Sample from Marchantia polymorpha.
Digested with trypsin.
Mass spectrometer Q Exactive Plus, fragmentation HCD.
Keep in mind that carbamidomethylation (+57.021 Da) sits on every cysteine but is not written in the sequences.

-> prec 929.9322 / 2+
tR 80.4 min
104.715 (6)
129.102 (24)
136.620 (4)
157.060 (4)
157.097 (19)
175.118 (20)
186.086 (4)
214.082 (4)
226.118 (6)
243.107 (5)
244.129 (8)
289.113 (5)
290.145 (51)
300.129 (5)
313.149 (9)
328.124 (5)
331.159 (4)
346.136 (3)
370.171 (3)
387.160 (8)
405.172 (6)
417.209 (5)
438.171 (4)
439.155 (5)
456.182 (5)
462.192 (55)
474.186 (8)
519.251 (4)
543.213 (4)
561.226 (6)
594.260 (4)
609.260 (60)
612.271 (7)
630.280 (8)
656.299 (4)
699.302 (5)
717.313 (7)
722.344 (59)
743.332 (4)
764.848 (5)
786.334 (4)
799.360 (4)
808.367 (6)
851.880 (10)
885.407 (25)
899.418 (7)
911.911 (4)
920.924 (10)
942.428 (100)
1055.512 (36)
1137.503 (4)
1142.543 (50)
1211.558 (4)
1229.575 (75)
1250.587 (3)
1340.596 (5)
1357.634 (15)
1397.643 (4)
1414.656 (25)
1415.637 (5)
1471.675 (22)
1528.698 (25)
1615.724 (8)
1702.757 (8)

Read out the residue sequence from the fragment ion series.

The precursor is at m/z 929.9322, its charge is 2+, and its neutral mass is 1857.850 Da.

y ladder, starting at 19.018 for water plus a proton, read from the C-terminus:
y1 175.118: +156.100 = R
y2 290.145: +115.027 = D
y3 405.172: +115.027 = D
y4 462.192: +57.020 = G
y5 609.260: +147.068 = F
y6 722.344: +113.084 = L/I
y7 885.407: +163.063 = Y
y8 942.428: +57.021 = G
y9 1055.512: +113.084 = L/I
y10 1142.543: +87.031 = S
y11 1229.575: +87.032 = S
y12 1357.634: +128.059 = Q
y13 1414.656: +57.022 = G
y14 1471.675: +57.019 = G
y15 1528.698: +57.023 = G
y16 1615.724: +87.026 = S
y17 1702.757: +87.033 = S
Last y -> MH+ (whole peptide): 156.10 = a gap that could be R, or G + V

Reading the b ions from the N-terminus, with a proton (1.007) as the start:
b? 157.097: +156.090 = a gap that could be R, or G + V
b? 244.129: +87.032 = S
b? 331.159: +87.030 = S
b? 630.280: +299.121 = residues not identified by this step
b? 717.313: +87.033 = S
b? 1137.503: +420.190 = residues not identified by this step
b? 1250.587: +113.084 = L/I

So far the sequence reads (156.090 Da)SSGGGQSSLGYLFGDDR, with masses in place of the unread parts. Each L may be isoleucine.

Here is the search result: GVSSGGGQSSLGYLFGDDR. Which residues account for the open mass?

156.090: GV, 156.090 by calculation
The whole peptide comes to 1857.849 Da, against 1857.850 measured.

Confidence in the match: 99%
Ion assignments: 175.118 [y1 +R], 290.145 [y2 +D], 405.172 [y3 +D], 462.192 [y4 +G], 609.260 [y5 +F], 722.344 [y6 +L], 885.407 [y7 +Y], 942.428 [y8 +G], 1055.512 [y9 +L], 1142.543 [y10 +S], 1229.575 [y11 +S], 1357.634 [y12 +Q], 1414.656 [y13 +G], 1471.675 [y14 +G], 1528.698 [y15 +G], 764.848 [y15^2], 1615.724 [y16 +S], 808.367 [y16^2], 1702.757 [y17 +S], 851.880 [y17^2], 157.097 [b2 +GV], 244.129 [b3 +S], 331.159 [b4 +S], 630.280 [b8], 717.313 [b9 +S], 1137.503 [b13], 1250.587 [b14 +L], 387.160 [y3-H2O], 519.251 [y9-H2O^2], 1211.558 [y11-H2O], 1340.596 [y12-NH3], 799.360 [y16-H2O^2], 226.118 [b3-H2O], 313.149 [b4-H2O], 370.171 [b5-H2O], 612.271 [b8-H2O], 699.302 [b9-H2O], 786.334 [b10-H2O], 899.418 [b11-H2O], 129.102 [a2], 920.924 [parent-H2O^2], 186.086 [int GQ], 243.107 [int GGQ], 289.113 [int SSGG], 300.129 [int GGGQ]